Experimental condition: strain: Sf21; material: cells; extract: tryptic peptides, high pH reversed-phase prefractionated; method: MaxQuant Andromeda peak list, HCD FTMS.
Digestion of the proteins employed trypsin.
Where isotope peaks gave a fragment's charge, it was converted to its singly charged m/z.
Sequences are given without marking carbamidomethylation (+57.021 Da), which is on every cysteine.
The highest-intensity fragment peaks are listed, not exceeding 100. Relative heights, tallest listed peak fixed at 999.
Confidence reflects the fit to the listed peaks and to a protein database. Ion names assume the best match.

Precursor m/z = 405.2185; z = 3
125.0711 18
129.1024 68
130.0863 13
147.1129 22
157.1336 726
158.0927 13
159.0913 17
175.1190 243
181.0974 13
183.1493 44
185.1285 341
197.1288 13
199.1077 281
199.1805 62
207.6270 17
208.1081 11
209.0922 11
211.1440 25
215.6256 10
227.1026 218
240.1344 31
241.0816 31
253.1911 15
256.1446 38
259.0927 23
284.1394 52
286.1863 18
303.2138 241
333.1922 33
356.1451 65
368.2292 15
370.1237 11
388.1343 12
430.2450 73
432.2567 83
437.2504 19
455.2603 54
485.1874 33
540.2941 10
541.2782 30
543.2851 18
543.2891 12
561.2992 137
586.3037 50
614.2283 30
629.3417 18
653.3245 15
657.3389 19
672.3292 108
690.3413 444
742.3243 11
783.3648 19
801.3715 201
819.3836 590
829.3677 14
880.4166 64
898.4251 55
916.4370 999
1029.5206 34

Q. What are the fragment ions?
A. 175.12 y1, 303.21 y2, 432.26 y3, 561.30 y4, 690.34 y5, 819.38 y6, 916.44 y7, 1029.52 y8, 185.13 b2, 158.09 y1-NH3, 286.19 y2-NH3, 207.63 y3-H2O 2+, 543.29 y4-H2O, 672.33 y5-H2O, 801.37 y6-H2O, 898.43 y7-H2O, 157.13 a2, 183.15 int. LP-CO, 199.11 int. PE-CO, 209.09 int. PE-H2O, 211.14 int. LP, 227.10 int. PE, 241.08 int. EE-H2O, 259.09 int. EE, 356.15 int. PEE, 370.12 int. EEE-H2O, 388.13 int. EEE, 485.19 int. PEEE, 614.23 int. PEEEE, 742.32 int. PEEEEK

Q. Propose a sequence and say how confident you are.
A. ALLPEEEEKR - 99%

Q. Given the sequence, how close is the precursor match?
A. Against the calculated m/z of 405.2189, the error is -1.1 ppm.

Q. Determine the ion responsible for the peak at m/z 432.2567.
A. The ion observed at m/z 432.2567 is y3. It represents the last 3 residues (EKR), charge 1+.

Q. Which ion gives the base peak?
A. The ion y7 accounts for m/z 916.4370: the last 7 residues (PEEEEKR), charge 1+.